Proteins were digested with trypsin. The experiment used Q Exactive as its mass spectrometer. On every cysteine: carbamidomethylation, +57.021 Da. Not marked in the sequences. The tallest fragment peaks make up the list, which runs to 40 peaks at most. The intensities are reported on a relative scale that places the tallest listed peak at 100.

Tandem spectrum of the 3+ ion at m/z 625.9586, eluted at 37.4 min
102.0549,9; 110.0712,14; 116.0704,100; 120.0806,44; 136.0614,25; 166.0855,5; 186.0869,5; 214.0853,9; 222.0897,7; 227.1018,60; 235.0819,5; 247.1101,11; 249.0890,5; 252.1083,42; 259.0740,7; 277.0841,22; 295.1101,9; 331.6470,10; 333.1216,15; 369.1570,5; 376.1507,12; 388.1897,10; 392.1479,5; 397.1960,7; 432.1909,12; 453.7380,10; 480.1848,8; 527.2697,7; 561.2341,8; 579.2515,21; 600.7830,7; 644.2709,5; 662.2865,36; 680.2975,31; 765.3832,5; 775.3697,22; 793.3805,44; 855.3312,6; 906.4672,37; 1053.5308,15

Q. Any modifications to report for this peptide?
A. Yes; oxidation on M10 and oxidation on M14.

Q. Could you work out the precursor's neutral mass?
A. Computed: 1874.854 Da. Method: (m/z − 1.00728) × 3.

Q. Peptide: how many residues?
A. Its length is 16 residues.

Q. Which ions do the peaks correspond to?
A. immonium E at 102.0549, immonium H at 110.0712, y1+ at 116.0704, immonium F at 120.0806, internal GQ at 186.0869, y2-H2O+ at 227.1018, b2-NH3+ at 235.0819, internal VM[+15.9949] at 247.1101, internal M[+15.9949]E-CO at 249.0890, b2+ at 252.1083, internal M[+15.9949]E-H2O at 259.0740, internal M[+15.9949]E at 277.0841, internal FM[+15.9949] at 295.1101, b6-H2O++ at 331.6470, internal M[+15.9949]GQ at 333.1216, internal VM[+15.9949]E at 376.1507, b7-H2O++ at 388.1897, y3+ at 392.1479, b7++ at 397.1960, internal M[+15.9949]GQV at 432.1909, b8++ at 453.7380, b9++ at 527.2697, b5-H2O+ at 561.2341, b5+ at 579.2515, b10++ at 600.7830, b6-H2O+ at 662.2865, b6+ at 680.2975, a7+ at 765.3832, b7-H2O+ at 775.3697, b7+ at 793.3805, b8+ at 906.4672, b9+ at 1053.5308

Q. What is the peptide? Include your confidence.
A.
* HNPTETILFM[+15.9949]GQVM[+15.9949]EP, 99%